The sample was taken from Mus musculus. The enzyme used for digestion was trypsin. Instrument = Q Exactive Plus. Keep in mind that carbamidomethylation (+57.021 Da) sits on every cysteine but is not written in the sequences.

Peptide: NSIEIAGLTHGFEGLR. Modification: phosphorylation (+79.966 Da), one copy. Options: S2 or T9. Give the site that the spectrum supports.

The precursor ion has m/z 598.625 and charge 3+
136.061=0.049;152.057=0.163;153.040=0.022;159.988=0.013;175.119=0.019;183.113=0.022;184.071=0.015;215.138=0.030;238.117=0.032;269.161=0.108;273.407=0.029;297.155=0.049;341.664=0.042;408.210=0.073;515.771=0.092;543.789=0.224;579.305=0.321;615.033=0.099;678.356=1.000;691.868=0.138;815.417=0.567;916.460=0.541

It is on S2, making the peptide NS(ph)IEIAGLTHGFEGLR. With the modification on S2 there is a fit to y10^2+ at 543.789, y11^2+ at 579.305 and y8 at 916.460; with it on T9 there is not.

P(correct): 0.99
Interpreted peaks: 678.356 -> y6, 815.417 -> y7, 916.460 -> y8, 579.305 -> y11^2+, 543.789 -> y10^2+, 408.210 -> y7^2+, 297.155 -> b3-H3PO4, 215.138 -> int(LT), 175.119 -> y1, 184.071 -> b2-H3PO4